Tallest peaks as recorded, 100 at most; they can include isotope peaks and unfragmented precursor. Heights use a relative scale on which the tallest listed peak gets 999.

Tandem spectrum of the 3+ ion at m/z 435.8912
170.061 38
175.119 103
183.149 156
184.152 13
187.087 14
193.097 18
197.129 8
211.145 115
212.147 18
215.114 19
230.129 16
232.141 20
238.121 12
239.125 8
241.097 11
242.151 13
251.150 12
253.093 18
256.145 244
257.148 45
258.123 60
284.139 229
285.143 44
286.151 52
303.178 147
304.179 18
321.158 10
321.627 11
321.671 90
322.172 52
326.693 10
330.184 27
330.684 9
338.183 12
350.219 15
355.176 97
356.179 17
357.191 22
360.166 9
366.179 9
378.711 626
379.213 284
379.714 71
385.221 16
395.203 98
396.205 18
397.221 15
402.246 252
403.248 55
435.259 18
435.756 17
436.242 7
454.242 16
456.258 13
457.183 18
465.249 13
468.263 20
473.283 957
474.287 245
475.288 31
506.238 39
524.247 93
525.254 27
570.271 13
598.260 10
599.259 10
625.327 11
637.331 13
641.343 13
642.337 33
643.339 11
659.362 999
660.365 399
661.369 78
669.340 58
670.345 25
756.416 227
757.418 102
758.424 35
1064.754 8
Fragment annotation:
175.12  y1
395.20  y3
524.25  y4
669.34  b6
506.24  y4-H2O
525.25  y4 M+1
670.35  b6 M+1
396.21  y3 M+1
350.22  b3
465.25  b4
641.34  a6
637.33  y5
338.18  y2
321.16  y2-NH3
First choice: VLHDFGLEGYR
Confidence in the match: highly likely, 90%
Monoisotopic mass: 1304.6513 Da | Observed mass: 1304.652 Da | Residues the ladder does not order: V1-H3, F5-G6
Another precursor seems to contribute: LPWAVAGR (2+, m/z 435.25): b2 211.15, y2 232.14, y3 303.18, b3 397.22, y4 402.25, b4 468.26, y5 473.28, y6 659.36, y7 756.42

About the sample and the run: This sample is of Mustela nigripes origin. The sample: material: semen (pooled by diet group); method: C18 nanoLC 60 min, Orbitrap Exploris 480, data-dependent acquisition. Proteins were cut into peptides with trypsin.